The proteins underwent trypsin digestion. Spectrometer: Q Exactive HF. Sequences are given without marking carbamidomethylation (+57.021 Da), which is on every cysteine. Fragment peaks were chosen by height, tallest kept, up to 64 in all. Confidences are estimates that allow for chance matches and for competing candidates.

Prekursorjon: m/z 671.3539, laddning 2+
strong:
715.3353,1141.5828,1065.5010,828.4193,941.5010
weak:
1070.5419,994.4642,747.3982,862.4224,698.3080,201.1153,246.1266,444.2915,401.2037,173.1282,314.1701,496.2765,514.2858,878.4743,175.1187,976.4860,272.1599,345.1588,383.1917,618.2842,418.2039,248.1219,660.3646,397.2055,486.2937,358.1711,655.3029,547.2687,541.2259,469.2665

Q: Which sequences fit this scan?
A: TVAELIPAEQDR [99%]

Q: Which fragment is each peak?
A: 173.1282 a2 | 175.1187 y1 | 272.1599 b3 | 314.1701 internal-AEL | 358.1711 y6^2 | 383.1917 b4-H2O | 401.2037 b4 | 418.2039 y3 | 486.2937 a5 | 496.2765 b5-H2O | 514.2858 b5 | 541.2259 internal-PAEQD | 618.2842 y5 | 698.3080 y6-NH3 | 715.3353 y6 | 828.4193 y7 | 941.5010 y8 | 1070.5419 y9 | 1141.5828 y10

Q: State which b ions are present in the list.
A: b3, b4 and b5.